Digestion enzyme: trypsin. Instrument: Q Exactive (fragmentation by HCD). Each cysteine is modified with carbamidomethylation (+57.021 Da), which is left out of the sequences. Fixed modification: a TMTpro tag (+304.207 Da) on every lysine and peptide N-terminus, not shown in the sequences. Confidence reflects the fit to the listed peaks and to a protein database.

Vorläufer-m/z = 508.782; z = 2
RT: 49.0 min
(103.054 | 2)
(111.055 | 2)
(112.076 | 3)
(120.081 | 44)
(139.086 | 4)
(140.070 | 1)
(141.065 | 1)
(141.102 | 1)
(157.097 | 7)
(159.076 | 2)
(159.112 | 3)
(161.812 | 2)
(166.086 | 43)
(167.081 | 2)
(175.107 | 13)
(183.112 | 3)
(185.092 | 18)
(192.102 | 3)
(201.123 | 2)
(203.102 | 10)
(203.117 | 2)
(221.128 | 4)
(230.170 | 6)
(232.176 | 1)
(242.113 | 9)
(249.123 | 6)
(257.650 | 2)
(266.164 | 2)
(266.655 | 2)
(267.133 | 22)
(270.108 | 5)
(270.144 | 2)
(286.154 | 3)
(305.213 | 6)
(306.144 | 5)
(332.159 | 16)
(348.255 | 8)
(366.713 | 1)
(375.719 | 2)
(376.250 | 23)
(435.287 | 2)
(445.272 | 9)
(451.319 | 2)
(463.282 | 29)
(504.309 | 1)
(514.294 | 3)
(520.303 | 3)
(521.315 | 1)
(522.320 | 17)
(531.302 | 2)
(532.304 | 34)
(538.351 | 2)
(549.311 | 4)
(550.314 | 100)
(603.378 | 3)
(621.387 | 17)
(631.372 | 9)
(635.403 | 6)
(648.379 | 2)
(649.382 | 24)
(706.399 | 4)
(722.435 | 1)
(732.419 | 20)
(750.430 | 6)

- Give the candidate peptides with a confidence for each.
  ASSVTTF
Posterior probability: 0.99
Other candidates: none in contention

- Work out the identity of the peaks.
  120.08 is immonium F; 166.09 is y1; 175.11 is internal TT-CO; 183.11 is internal VT-H2O; 185.09 is internal TT-H2O; 201.12 is internal VT; 203.10 is internal TT; 249.12 is y2-H2O; 267.13 is y2; 305.21 is cleaved tag; 348.26 is a1; 376.25 is b1; 435.29 is a2; 445.27 is b2-H2O; 463.28 is b2; 522.32 is a3; 532.30 is b3-H2O; 550.31 is b3; 621.39 is a4; 631.37 is b4-H2O; 649.38 is b4; 722.44 is a5; 732.42 is b5-H2O; 750.43 is b5